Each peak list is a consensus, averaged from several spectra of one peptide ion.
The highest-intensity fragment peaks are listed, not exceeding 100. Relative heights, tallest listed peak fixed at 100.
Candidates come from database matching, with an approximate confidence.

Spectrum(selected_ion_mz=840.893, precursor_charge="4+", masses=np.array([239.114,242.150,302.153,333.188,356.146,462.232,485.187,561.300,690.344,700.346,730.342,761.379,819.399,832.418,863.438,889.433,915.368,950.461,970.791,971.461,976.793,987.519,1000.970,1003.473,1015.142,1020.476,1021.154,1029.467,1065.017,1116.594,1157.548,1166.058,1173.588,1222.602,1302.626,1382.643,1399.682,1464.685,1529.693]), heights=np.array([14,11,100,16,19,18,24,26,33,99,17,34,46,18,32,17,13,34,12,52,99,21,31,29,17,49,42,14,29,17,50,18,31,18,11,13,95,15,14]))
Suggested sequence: MAVM[Oxidation]PEEELWKTFDTHPEGLNQAEVESAR [70%] or MAVMPEEELW[Oxidation]KTFDTHPEGLNQAEVESAR [25%]
The doubt is over which residue is modified.
From protein: Magnesium-transporting ATPase, P-type 1 (mgtA, P0ABB8) | Taxon: Escherichia coli
Identified fragments under the best match:
333.188  y3
462.232  y4
561.300  y5
690.344  y6
761.379  y7
889.433  y8
1003.473  y9
1173.588  y11
1302.626  y12
1399.682  y13
700.346  y13 2+
819.399  y15 2+
1000.970  y18 2+
1065.017  y19 2+
971.461  y25 3+
1020.476  y26 3+
302.153  b3
1382.643  y13-NH3
915.368  b8-H2O
239.114  int TH
356.146  int PEE
485.187  int PEEE

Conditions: The origin of the sample is Escherichia coli. Tandem mass spectra were obtained by HCD.